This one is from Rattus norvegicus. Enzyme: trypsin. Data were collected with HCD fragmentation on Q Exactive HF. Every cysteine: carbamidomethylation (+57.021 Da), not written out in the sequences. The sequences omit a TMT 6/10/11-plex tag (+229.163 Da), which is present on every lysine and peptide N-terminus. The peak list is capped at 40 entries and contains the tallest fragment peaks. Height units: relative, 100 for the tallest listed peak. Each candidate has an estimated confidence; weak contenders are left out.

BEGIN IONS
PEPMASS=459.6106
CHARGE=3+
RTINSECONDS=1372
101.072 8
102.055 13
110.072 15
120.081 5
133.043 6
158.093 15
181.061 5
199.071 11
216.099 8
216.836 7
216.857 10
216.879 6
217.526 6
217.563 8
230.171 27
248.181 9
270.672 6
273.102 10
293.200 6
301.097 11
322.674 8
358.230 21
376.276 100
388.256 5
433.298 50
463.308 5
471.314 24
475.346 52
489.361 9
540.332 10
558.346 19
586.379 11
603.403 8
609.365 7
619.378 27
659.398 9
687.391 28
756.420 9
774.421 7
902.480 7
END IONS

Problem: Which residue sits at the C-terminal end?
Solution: Lysine, written K.

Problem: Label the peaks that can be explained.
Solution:
* 376.276 = y1 +K
* 475.346 = y2 +V
* 603.403 = y3 +Q
* 358.230 = b1 +Q
* 471.314 = b2 +L
* 558.346 = b3 +S
* 687.391 = b4 +E
* 774.421 = b5 +S
* 902.480 = b6 +Q
* 586.379 = y3-17
* 540.332 = b3-18
* 659.398 = a4
* 216.099 = internal SQ
* 101.072 = Imm-Q
* 102.055 = Imm-E
* 230.171 = tag ion

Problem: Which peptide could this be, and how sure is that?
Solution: QLSESQVK
Conf.: 99%

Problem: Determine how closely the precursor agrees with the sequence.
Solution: The calculated m/z is 459.6098, so the error is +1.7 ppm.

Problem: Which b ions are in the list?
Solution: b1, b2, b3, b4, b5 and b6.